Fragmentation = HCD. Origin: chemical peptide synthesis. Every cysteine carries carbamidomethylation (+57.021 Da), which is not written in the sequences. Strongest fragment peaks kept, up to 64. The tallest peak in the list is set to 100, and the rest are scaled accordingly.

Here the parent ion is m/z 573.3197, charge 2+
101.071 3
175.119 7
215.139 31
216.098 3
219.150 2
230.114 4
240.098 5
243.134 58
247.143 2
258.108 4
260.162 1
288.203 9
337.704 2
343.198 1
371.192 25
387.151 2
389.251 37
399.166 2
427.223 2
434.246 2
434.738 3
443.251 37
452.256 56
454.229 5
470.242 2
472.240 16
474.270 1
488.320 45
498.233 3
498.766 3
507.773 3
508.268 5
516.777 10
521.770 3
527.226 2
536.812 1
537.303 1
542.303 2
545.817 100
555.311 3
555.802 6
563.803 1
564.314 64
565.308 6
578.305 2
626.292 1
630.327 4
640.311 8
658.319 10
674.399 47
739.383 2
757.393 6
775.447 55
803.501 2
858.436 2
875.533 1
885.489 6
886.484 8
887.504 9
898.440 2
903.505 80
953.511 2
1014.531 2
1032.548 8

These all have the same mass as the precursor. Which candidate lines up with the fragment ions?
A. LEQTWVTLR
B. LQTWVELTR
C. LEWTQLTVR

Option: A; peptide: LEQTWVTLR. b and y ions matched to peaks: 17 for A, 6 for B and 8 for C.

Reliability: almost certain, 99%
Peak identities: 175.119: y1 | 288.203: y2 | 389.251: y3 | 488.320: y4 | 674.399: y5 | 337.704: y5(2+) | 775.447: y6 | 903.505: y7 | 452.256: y7(2+) | 1032.548: y8 | 516.777: y8(2+) | 243.134: b2 | 371.192: b3 | 472.240: b4 | 658.319: b5 | 757.393: b6 | 858.436: b7 | 885.489: y7-H2O | 886.484: y7-NH3 | 443.251: y7-H2O(2+) | 1014.531: y8-H2O | 507.773: y8-H2O(2+) | 508.268: y8-NH3(2+) | 454.229: b4-H2O | 640.311: b5-H2O | 739.383: b6-H2O | 953.511: b8-H2O | 215.139: a2 | 343.198: a3 | 630.327: a5 | 564.314: parent-H2O(2+) | 230.114: QT internal | 240.098: EQ-H2O internal | 258.108: EQ internal | 101.071: imm. Q